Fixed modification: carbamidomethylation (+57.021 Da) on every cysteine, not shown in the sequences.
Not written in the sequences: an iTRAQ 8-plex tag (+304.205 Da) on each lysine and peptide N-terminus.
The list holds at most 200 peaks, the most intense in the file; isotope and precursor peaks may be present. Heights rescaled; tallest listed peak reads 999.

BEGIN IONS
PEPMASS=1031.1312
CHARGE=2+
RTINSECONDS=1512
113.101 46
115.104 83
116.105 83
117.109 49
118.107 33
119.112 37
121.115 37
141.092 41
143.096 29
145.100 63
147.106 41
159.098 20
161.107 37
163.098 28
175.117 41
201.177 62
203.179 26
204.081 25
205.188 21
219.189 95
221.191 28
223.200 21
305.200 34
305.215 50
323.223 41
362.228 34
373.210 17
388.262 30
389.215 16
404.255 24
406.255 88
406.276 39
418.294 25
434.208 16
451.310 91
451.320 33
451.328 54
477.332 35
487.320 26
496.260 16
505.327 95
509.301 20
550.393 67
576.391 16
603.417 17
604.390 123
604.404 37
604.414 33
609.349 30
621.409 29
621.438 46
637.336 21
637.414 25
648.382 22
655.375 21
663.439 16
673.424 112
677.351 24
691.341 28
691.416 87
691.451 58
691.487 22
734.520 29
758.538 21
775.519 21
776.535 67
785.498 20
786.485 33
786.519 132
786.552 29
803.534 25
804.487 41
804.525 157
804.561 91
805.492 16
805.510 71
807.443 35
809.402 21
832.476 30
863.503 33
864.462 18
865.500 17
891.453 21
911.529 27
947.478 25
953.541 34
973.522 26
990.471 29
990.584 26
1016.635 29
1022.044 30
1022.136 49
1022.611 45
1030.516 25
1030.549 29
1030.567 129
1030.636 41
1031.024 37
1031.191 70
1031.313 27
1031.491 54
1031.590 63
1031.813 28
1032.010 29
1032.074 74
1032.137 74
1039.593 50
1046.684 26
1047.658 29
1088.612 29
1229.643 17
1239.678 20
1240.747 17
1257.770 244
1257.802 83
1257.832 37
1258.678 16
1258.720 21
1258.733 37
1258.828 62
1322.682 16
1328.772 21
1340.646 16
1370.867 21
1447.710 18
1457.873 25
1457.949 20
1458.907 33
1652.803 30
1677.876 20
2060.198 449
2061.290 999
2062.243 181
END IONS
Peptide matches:
#1 TVVSIPNGPSALAVK | 0.99
Modifications: only the fixed ones | Molecular formula: C79[13C]14H161N23[15N]2O26 | Explained intensity: 27% | Precursor neutral mass: 2060.248 Da
Fragment ions: 451.320 = y1 | 550.393 = y2 | 621.438 = y3 | 734.520 = y4 | 1257.770 = y10 | 1457.873 = y12 | 406.255 = b1 | 505.327 = b2 | 604.390 = b3 | 691.416 = b4 | 804.525 = b5 | 603.417 = y3-H2O | 1240.747 = y10-NH3 | 487.320 = b2-H2O | 673.424 = b4-H2O | 786.519 = b5-H2O | 1239.678 = b10-NH3 | 477.332 = a2 | 663.439 = a4 | 1022.136 = parent-H2O²⁺ | 1022.611 = parent-NH3²⁺ | 305.215 = whole tag | 113.101 = tag reporter | 115.104 = tag reporter | 116.105 = tag reporter | 117.109 = tag reporter | 118.107 = tag reporter | 119.112 = tag reporter | 121.115 = tag reporter

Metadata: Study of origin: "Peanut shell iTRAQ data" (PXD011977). The material is from Arachis hypogaea. Experimental condition: run type: fraction series; material: shell; extract: high-pH reversed-phase peptide fraction; itraq channels: mixed treatment conditions. Proteolysis was carried out with trypsin. The peptides were measured on TripleTOF 5600.